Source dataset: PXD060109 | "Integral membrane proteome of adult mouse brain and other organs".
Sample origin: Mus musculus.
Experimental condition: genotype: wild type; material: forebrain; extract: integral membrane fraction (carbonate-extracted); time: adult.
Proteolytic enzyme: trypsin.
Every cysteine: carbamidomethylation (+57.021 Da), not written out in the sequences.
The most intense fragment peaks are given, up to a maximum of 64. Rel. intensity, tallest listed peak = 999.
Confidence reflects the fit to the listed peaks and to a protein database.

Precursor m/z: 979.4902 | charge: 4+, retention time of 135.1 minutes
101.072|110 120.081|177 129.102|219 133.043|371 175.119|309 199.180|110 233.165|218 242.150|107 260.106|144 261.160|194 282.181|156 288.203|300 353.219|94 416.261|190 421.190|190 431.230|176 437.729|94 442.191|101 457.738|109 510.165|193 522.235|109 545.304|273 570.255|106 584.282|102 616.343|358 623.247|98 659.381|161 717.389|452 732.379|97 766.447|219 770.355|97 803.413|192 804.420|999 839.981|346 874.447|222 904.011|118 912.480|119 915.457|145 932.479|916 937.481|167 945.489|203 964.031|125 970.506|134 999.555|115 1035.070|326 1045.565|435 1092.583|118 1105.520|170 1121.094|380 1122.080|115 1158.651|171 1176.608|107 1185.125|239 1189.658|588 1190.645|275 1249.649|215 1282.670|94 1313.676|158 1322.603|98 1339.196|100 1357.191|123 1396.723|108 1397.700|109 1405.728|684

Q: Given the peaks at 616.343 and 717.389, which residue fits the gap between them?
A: The separation is 101.046, consistent with threonine (T) at residue mass 101.048.

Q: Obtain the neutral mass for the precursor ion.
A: Evaluating 4 × (m/z − 1.00728) gives 3913.932 Da.

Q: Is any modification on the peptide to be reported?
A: No modifications to list.

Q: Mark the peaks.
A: 804.42 (y7) | 932.48 (y8) | 1405.73 (y27++) | 717.39 (y6) | 1045.57 (y9) | 1121.09 (y21++) | 133.04 (imm. C(cam)) | 616.34 (y5) | 1035.07 (y19++) | 175.12 (y1) | 288.20 (y2) | 545.30 (y4) | 1185.13 (y22++) | 874.45 (b8) | 233.17 (a2) | 1249.65 (y23++) | 945.49 (b9) | 261.16 (b2) | 803.41 (b7) | 416.26 (y3) | 421.19 (b3) | 120.08 (imm. F) | 1158.65 (y10) | 1105.52 (b10) | 937.48 (y27+++) | 1313.68 (y25++) | 282.18 (internal PLA) | 915.46 (y8-NH3) | 964.03 (y17++) | 1357.19 (y26++) | 1092.58 (y20++) | 999.56 (y18++) | 101.07 (imm. Q) | 457.74 (y8-H2O++) | 522.24 (b4) | 1396.72 (y27-H2O++) | 1176.61 (y22-NH3++) | 242.15 (internal LQ) | 570.26 (internal PSGAEQ) | 584.28 (internal PLAAAC) | 442.19 (internal PSGAE) | 1322.60 (b26++) | 732.38 (b6) | 353.22 (internal PLAA)

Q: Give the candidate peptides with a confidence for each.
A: FLCTPLAAACPSGAEQGDAAGERAELLLLQSTAEQLR
Estimated confidence: 0.99

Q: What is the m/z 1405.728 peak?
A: m/z 1405.728 is assigned as y27++, that is, the last 27 residues (PSGAEQGDAAGERAELLLLQSTAEQLR), charge 2+.